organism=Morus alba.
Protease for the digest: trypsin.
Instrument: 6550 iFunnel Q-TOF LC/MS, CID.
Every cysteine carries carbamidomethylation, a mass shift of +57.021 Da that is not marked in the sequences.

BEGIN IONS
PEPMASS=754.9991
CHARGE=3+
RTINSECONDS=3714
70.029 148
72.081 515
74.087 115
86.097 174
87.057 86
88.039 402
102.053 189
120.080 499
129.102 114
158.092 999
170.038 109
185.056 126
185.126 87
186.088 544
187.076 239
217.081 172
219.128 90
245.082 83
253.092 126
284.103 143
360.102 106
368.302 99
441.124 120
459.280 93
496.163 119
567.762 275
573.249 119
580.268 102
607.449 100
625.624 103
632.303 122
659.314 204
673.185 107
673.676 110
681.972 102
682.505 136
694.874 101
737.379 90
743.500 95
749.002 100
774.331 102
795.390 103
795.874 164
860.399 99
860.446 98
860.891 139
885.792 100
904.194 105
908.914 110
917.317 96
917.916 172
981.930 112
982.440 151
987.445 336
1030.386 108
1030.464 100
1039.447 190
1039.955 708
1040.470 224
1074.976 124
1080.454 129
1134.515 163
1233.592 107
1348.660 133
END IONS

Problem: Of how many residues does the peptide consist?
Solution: Residue count: 21.

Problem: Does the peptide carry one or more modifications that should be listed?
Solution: No, there is none to report.

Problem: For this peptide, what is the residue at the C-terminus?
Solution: K (lysine).

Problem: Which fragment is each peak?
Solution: y5 = 659.314; y6 +D = 774.331; y9 +GGV = 987.445; y10 +F = 1134.515; y10++ = 567.762; y11 +V = 1233.592; y15++ = 795.390; y18++ +EDE = 981.930; y19++ +D = 1039.447; y20++ +A = 1074.976; b2 +NA = 186.088; b9 = 917.317; b10 +I = 1030.386; y1-H2O = 129.102; y17-NH3++ = 908.914; y19-H2O++ = 1030.464; a1 = 87.057; a2 = 158.092; precursor-H2O+++ = 749.002; int. DH = 253.092; int. DED = 360.102; immonium V = 72.081; immonium L/I = 86.097; immonium D = 88.039; immonium E = 102.053; immonium F = 120.080; y18++ iso1 = 982.440

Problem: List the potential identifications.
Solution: NADEDEGGEIVFGGVDPDHYK
Match confidence: 99%

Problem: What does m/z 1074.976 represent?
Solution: Peak m/z 1074.976 -> y20++: the last 20 residues (ADEDEGGEIVFGGVDPDHYK), charge 2+.

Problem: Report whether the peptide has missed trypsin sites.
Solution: Zero missed sites.

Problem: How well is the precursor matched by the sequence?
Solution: m/z calculated: 754.9977. Resulting error: +1.8 ppm.

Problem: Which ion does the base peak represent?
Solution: m/z 158.092 is identified as a2, representing the first 2 residues (NA), charge 1+, minus CO.